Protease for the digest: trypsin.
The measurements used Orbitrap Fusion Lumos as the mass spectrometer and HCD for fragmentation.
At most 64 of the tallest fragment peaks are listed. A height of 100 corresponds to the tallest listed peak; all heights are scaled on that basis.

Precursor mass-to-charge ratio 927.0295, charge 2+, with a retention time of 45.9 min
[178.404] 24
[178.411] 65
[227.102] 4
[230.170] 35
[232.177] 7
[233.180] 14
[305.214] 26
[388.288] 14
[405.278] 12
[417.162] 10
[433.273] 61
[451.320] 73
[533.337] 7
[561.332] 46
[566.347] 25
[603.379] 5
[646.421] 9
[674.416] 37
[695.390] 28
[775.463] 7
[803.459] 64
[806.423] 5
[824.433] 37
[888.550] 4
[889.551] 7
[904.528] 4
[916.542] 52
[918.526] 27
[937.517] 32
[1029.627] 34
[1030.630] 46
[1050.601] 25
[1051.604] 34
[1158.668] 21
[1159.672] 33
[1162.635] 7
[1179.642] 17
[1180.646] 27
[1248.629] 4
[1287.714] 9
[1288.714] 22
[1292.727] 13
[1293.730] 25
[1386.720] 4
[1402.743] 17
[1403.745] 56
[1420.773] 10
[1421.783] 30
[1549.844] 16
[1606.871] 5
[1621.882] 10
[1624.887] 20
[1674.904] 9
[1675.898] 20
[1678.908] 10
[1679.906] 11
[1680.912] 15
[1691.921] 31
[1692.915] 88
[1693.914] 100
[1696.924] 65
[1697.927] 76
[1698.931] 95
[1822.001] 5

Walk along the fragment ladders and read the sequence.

The neutral mass of the precursor (m/z 927.0295, 2+) is 1852.044 Da.

Start at 19.018 (water plus a proton) and follow the y series from the C-terminus:
y1 451.320: +432.302 = K(+304.21)
y2 566.347: +115.027 = D
y3 695.390: +129.043 = E
y4 824.433: +129.043 = E
y5 937.517: +113.084 = L/I
y6 1050.601: +113.084 = L/I
y7 1179.642: +129.041 = E
y8 1292.727: +113.085 = L/I
From: last y ion; to: whole peptide (MH+); difference: 560.32 = maybe Q + Q, after taking off the terminal +304.21

We read the b series from the N-terminus, starting from a proton (1.007):
b1 433.273: +432.266 = Q with the terminal +304.21
b2 561.332: +128.059 = Q
b3 674.416: +113.084 = L/I
b4 803.459: +129.043 = E
b5 916.542: +113.083 = L/I
b6 1029.627: +113.085 = L/I
b7 1158.668: +129.041 = E
b8 1287.714: +129.046 = E
b9 1402.743: +115.029 = D
Last b ion to MH+ minus water: 432.30 = K(+304.21)

The peptide comes out as (tmtpro)-QQLELLEEDK(tmtpro), calculated mass 1852.044 Da. The ladders do not distinguish L from I.

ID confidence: confident, 99%
Assignments:
451.320 y1
803.459 b4
433.273 b1
916.542 b5
561.332 b2
824.433 y4
674.416 b3
1029.627 b6
937.517 y5
695.390 y3
305.214 intact tag
1050.601 y6
566.347 y2
1158.668 b7
1179.642 y7
1402.743 b9
1292.727 y8
405.278 a1
646.421 a3
1287.714 b8
775.463 a4
533.337 a2
806.423 y4-18
888.550 a5